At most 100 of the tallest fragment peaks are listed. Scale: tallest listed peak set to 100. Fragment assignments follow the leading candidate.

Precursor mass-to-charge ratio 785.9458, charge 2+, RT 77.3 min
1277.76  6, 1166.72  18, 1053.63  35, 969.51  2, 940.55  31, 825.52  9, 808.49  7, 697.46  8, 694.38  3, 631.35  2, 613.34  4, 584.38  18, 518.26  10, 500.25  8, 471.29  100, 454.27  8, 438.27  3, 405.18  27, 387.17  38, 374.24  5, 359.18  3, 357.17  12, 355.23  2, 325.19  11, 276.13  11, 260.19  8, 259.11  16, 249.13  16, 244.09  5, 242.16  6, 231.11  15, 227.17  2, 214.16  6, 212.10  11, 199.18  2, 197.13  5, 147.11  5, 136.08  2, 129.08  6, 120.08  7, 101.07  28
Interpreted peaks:
471.29  y4
387.17  b3-H2O
1053.63  y9
940.55  y8
101.07  imm(Q)
405.18  b3
1166.72  y10
584.38  y5
249.13  a2
357.17  internal IDQ
325.19  internal LPN
276.13  internal FQ
212.10  internal PN
518.26  b4
825.52  y7
697.46  y6
500.25  b4-H2O
454.27  y4-NH3
808.49  y7-NH3
120.08  imm(F)
374.24  y3
244.09  internal DQ
613.34  b5-H2O
438.27  internal LLPN
631.35  b5
969.51  b8-H2O
199.18  internal II-CO
355.23  internal QII
227.17  internal II
Candidate: EFQIIDQLLPNLK (99%)
Molecular formula: C73H119N17O21
Theoretical neutral mass: 1569.8766 Da
Matched intensity: 85%
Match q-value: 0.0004

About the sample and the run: Enzymatic digestion was performed using trypsin.